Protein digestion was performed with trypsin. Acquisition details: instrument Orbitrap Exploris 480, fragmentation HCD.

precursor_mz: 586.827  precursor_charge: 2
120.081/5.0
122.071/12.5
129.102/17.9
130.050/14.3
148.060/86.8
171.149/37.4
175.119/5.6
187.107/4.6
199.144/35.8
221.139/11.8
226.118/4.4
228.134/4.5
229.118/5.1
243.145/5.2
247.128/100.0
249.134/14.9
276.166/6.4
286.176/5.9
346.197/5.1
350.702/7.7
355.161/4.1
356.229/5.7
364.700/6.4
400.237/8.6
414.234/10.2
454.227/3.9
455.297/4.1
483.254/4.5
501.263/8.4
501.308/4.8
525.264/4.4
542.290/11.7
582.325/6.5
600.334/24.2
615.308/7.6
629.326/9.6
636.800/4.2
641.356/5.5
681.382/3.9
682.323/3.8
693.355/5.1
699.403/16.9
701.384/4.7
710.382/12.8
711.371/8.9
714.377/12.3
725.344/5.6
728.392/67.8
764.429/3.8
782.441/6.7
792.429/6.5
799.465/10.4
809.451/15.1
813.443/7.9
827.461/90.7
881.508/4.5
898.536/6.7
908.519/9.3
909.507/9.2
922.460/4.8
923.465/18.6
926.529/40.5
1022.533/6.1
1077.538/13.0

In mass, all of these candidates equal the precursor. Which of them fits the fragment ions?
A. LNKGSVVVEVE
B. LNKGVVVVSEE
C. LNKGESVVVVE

C
How many b and y ions does each candidate match? 5 for A, 3 for B and 12 for C.

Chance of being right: 99%
Peak assignments: {"130.050": "y1-H2O", "148.060": "y1", "171.149": "internal-VV-CO", "187.107": "internal-SV", "199.144": "internal-VV", "228.134": "b2", "229.118": "y2-H2O", "243.145": "internal-NK", "247.128": "y2", "286.176": "internal-SVV", "346.197": "y3", "356.229": "b3", "364.700": "b7++", "414.234": "b8++", "525.264": "b5-NH3", "542.290": "b5", "629.326": "b6", "710.382": "b7-H2O", "711.371": "b7-NH3", "728.392": "b7", "799.465": "a8", "809.451": "b8-H2O", "827.461": "b8", "898.536": "a9", "908.519": "b9-H2O", "909.507": "b9-NH3", "926.529": "b9"}